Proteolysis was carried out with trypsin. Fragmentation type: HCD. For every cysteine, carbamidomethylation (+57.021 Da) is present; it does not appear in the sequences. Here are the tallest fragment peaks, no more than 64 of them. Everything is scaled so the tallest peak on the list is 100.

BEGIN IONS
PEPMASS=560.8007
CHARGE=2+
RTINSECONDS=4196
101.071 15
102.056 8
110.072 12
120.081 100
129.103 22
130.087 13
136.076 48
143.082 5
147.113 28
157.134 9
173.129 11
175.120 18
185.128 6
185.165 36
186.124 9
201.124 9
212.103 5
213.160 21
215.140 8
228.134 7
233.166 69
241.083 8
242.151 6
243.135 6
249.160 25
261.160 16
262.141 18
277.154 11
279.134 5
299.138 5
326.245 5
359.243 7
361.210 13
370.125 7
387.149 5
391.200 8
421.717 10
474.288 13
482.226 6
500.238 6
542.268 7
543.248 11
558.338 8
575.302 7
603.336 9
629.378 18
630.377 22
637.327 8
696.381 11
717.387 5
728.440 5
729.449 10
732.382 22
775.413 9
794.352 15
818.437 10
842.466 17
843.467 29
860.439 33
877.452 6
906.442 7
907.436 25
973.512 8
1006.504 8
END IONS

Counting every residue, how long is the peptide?
9 residues in total.

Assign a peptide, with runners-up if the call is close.
FLQEEIVDK
How sure: 99%

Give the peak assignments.
101.071: immonium Q
102.056: immonium E
120.081: immonium F
129.103: y1-H2O
130.087: y1-NH3
147.113: y1
233.166: a2
261.160: b2
262.141: y2
361.210: y3
387.149: int QEE
421.717: y7-H2O 2+
474.288: y4
500.238: int LQEE
603.336: y5
732.382: y6
860.439: y7
973.512: y8